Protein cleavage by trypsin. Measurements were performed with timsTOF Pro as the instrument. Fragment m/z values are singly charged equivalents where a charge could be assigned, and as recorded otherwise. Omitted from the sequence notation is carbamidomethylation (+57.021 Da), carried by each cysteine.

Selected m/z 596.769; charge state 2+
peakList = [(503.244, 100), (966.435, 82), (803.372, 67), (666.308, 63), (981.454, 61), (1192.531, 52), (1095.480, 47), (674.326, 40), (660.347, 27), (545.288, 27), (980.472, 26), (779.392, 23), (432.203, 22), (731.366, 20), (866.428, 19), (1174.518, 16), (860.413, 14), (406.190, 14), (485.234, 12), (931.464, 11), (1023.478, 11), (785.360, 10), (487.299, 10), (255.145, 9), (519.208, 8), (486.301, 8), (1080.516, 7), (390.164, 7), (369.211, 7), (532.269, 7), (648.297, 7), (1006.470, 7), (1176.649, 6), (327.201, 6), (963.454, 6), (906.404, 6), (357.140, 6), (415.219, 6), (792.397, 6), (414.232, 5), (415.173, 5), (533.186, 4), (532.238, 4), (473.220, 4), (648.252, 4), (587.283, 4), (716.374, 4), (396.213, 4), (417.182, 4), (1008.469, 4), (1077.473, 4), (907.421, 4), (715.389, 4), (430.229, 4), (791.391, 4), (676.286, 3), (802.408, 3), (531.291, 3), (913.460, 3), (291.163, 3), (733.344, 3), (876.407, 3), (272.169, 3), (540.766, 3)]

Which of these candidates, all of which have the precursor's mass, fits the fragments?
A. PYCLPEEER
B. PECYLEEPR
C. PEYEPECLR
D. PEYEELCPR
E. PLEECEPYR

D, sequence PEYEELCPR. Match counts for b and y ions: 1 for A, 3 for B, 6 for C, 10 for D and 1 for E.

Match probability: 99%
Marked peaks:
y7	966.435
y6	803.372
parent	1192.531
y8	1095.480
y5	674.326
y4	545.288
y3	432.203
y6-H2O	785.360
y2-NH3	255.145
b4	519.208
b3	390.164
y3-NH3	415.173
b5	648.252
y8-H2O	1077.473
y2	272.169